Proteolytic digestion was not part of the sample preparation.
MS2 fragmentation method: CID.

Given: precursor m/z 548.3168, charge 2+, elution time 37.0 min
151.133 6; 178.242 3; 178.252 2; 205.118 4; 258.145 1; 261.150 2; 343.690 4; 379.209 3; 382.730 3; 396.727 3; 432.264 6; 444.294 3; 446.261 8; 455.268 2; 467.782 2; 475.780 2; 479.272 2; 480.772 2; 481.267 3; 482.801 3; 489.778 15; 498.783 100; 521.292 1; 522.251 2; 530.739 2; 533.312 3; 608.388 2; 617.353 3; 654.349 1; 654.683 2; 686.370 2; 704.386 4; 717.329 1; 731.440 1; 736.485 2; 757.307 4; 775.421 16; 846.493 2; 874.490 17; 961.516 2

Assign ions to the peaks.
205.118 [y2]; 731.440 [y7]; 521.292 [b4]; 396.727 [b7(2+)]; 446.261 [b8(2+)]; 489.778 [b9(2+)]; 617.353 [b5-NH3]; 704.386 [b6-NH3]; 775.421 [b7-NH3]; 874.490 [b8-NH3]; 961.516 [b9-NH3]; 480.772 [b9-H2O(2+)]; 481.267 [b9-NH3(2+)]; 258.145 [internal-SAV]

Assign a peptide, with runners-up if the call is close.
(-17.03)-QPRRISAVSV - 0.99